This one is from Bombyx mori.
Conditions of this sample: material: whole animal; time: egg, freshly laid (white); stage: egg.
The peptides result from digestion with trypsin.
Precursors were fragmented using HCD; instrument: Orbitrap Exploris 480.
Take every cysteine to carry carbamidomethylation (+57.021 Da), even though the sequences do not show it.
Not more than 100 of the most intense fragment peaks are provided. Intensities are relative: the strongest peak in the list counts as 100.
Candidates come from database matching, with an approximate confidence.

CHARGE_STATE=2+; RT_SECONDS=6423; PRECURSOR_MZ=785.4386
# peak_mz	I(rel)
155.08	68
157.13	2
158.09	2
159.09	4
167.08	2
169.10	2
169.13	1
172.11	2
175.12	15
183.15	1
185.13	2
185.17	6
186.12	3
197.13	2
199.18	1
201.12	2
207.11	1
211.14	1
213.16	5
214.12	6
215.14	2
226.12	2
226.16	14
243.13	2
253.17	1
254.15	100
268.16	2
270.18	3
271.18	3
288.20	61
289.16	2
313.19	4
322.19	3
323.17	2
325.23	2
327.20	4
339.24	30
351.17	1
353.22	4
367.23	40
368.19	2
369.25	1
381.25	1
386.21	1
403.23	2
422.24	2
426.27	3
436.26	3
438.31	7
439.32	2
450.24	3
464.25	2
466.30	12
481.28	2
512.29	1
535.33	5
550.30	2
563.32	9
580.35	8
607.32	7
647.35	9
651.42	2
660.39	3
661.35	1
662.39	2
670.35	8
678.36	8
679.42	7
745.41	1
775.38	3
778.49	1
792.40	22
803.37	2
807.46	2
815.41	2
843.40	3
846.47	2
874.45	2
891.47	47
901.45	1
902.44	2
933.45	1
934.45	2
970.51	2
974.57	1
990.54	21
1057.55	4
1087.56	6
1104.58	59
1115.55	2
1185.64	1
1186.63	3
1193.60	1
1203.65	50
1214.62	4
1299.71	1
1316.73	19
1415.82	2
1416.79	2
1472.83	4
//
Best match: PGVIVNVVNAGFDLR - 99%
Modifications: none | Monoisotopic mass: 1568.8675 Da | Share of listed intensity explained: 84% | Stretches of unproven order: none
What each peak is:
175.12: y1
288.20: y2
403.23: y3
550.30: y4
607.32: y5
678.36: y6
792.40: y7
891.47: y8
990.54: y9
1104.58: y10
1203.65: y11
1316.73: y12
1472.83: y14
155.08: b2
254.15: b3
367.23: b4
466.30: b5
580.35: b6
679.42: b7
778.49: b8
158.09: y1-NH3
271.18: y2-NH3
386.21: y3-NH3
775.38: y7-NH3
874.45: y8-NH3
1087.56: y10-NH3
1185.64: y11-H2O
1186.63: y11-NH3
1299.71: y12-NH3
563.32: b6-NH3
662.39: b7-NH3
226.16: a3
339.24: a4
438.31: a5
651.42: a7
185.17: internal VI-CO
186.12: internal VN-CO
213.16: internal VI
214.12: internal VN
270.18: internal GVI
313.19: internal VNV
327.20: internal IVN
369.25: internal GVIV
426.27: internal VIVN